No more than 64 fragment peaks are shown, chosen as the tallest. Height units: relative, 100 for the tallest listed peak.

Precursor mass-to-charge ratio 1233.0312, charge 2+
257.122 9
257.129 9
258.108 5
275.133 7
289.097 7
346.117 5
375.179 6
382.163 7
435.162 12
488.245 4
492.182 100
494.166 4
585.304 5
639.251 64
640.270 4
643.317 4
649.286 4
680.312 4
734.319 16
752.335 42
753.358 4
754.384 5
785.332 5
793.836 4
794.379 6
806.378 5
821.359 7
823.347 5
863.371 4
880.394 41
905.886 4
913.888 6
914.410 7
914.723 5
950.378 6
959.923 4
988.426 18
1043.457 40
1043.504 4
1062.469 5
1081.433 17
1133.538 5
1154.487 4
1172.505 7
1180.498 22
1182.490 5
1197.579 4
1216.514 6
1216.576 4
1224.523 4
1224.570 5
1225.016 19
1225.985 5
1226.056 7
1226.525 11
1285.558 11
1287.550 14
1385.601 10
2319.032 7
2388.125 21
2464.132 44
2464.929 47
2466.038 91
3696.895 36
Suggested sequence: ITC[+57.0215]LGM[+15.9949]EEMVNQYQLFGC[+57.0215]QQ
Probability: 98%
Precursor mass error: -2.1 ppm
Explained intensity: 45%
Bonds covered: 12 of 19
Marked peaks:
- y2, 275.133
- y3, 435.162
- y4, 492.182
- y5, 639.251
- y6, 752.335
- y7, 880.394
- y8, 1043.457
- y10, 1285.558
- b4, 488.245
- b7, 821.359
- b8, 950.378
- b9, 1081.433
- b10, 1180.498
- y2-H2O, 257.122
- y2-NH3, 258.108
- y7-NH3, 863.371
- y9-NH3, 1154.487
- prec-NH3^2, 1224.523
- C[+57.0215]Q internal, 289.097
- GC[+57.0215]Q internal, 346.117

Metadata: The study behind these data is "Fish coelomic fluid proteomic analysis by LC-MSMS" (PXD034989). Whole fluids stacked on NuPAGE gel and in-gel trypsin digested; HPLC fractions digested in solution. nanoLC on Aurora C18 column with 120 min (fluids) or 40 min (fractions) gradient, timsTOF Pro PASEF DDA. The enzyme used for digestion was trypsin. Acquisition instrument: timsTOF Pro.